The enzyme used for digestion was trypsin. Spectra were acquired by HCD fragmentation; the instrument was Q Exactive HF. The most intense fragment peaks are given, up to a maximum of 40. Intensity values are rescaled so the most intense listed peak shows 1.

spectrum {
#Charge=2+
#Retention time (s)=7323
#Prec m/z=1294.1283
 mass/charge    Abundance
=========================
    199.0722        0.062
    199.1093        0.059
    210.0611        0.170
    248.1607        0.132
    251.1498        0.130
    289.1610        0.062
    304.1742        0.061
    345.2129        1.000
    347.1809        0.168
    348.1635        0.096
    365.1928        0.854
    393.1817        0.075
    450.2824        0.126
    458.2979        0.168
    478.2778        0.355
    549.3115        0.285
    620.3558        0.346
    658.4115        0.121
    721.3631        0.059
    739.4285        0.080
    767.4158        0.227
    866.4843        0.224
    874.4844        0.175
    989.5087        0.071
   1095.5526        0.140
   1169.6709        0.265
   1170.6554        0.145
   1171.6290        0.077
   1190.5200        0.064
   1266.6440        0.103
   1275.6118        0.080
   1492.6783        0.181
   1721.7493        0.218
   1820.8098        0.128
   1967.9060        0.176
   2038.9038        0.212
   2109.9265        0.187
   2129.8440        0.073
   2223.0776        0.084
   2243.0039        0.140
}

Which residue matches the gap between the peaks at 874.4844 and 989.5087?
The peaks are 115.0243 apart, matching aspartate (D) with residue mass 115.0269.

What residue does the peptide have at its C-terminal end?
Lysine, written K.

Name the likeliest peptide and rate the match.
LNHLAAFVNDGC[+57.0215]SAQDSESLLPTK
P(correct): 99%
Runners-up: none in contention

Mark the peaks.
345.2129: y3
365.1928: b3
478.2778: b4
620.3558: b6
549.3115: b5
767.4158: b7
866.4843: b8
1721.7493: y16
2038.9038: y19
1492.6783: y14
1967.9060: y18
874.4844: y8
458.2979: y4
347.1809: b3-H2O
1095.5526: b10
2243.0039: b21
248.1607: y2
251.1498: int. HL
1820.8098: y17
450.2824: a4
658.4115: y6
348.1635: b3-NH3
2223.0776: y21
989.5087: y9

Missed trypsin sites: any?
No, none.

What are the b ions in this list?
b3, b4, b5, b6, b7, b8, b10 and b21.

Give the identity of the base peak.
The peak at m/z 345.2129 belongs to y3, i.e. the last 3 residues (PTK), charge 1+.